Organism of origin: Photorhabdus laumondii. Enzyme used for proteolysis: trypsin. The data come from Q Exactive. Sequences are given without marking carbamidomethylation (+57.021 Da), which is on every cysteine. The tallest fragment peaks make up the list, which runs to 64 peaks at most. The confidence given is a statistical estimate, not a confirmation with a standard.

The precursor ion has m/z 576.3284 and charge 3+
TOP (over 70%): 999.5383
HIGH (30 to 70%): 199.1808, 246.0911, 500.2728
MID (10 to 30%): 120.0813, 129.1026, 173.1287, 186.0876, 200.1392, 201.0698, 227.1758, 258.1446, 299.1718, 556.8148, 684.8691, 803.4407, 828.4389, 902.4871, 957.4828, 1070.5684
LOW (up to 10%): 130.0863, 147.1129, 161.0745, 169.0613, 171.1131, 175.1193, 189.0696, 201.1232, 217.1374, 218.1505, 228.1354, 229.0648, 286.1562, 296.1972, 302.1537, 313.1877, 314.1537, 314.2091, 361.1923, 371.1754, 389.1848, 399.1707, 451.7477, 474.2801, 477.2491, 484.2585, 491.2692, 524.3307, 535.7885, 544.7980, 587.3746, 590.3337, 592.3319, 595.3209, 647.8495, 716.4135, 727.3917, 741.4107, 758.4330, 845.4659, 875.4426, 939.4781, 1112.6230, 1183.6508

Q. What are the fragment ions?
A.
mz,ion
175.1193,y1 +R
524.3307,y4 +HVI
758.4330,y6 +SF
845.4659,y7 +S
902.4871,y8 +G
451.7477,y8^2+
999.5383,y9 +P
500.2728,y9^2+
1112.6230,y10 +L
556.8148,y10^2+
227.1758,b2 +LL
314.2091,b3 +S
741.4107,y6-NH3
828.4389,y7-NH3
491.2692,y9-H2O^2+
296.1972,b3-H2O
199.1808,a2
161.0745,internal GM-CO
171.1131,internal LG
173.1287,internal LS-CO
189.0696,internal GM
201.1232,internal LS
258.1446,internal SLG
302.1537,internal LGM
389.1848,internal SLGM
120.0813,imm(F)

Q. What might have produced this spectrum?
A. LLSLGMLPGSSFHVIR
Confidence in the match: 99%
Likely also present: MNIGQILETHLGMAAK, charge 3, m/z 576.30; its peaks: y1 147.1129, y2 218.1505, b2 246.0911, y5 477.2491, y6 590.3337, y7 727.3917, y9 957.4828, y10 1070.5684, y11 1183.6508